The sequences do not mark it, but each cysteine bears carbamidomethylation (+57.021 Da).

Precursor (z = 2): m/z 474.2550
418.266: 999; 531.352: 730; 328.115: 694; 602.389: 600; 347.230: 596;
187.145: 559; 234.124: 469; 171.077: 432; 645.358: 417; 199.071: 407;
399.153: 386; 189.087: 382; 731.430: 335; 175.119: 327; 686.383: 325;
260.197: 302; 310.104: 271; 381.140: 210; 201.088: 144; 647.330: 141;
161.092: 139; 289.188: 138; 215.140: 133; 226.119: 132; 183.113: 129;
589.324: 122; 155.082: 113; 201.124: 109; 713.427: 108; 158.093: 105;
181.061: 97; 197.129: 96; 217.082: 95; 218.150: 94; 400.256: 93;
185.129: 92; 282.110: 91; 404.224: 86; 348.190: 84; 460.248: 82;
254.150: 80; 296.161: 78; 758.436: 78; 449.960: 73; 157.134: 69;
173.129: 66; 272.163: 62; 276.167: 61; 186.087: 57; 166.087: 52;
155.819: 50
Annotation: 260.197 y2 +LK | 347.230 y3 +S | 418.266 y4 +A | 531.352 y5 +L | 602.389 y6 +A | 731.430 y7 +E | 217.082 b2 +ES | 400.256 y4-H2O | 201.124 y4-NH3^2 | 713.427 y7-H2O | 199.071 b2-H2O | 328.115 b3-H2O | 399.153 b4-H2O | 189.087 a2 | 157.134 int AL-CO | 185.129 int AL | 201.088 int EA | 254.150 int LAS-H2O | 272.163 int LAS
Shortlist:
- ESEALASLK - 99%
Mods: none
Theoretical neutral mass: 946.4971 Da
Mass error: -1.8 ppm
Explained intensity: 54%
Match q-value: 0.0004
Protein: Mitochondrial import inner membrane translocase subunit TIM22 (THAPSDRAFT_20945, B8BRM2)
Measured neutral mass: 946.495 Da
Residues the ladder does not order: E1-S2, L8-K9

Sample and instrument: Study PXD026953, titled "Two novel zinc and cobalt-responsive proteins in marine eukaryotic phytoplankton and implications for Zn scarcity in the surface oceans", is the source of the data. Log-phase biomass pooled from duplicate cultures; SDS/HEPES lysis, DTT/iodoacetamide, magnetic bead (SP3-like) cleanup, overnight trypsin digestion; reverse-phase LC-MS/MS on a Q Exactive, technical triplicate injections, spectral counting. Sample conditions: organism: Thalassiosira pseudonana; strain: CCMP1335; material: whole cells; treatment: cobalt added (no zinc); time: log phase; medium: EDTA-buffered trace metal seawater medium. Protease for the digest: trypsin. The data come from Q Exactive.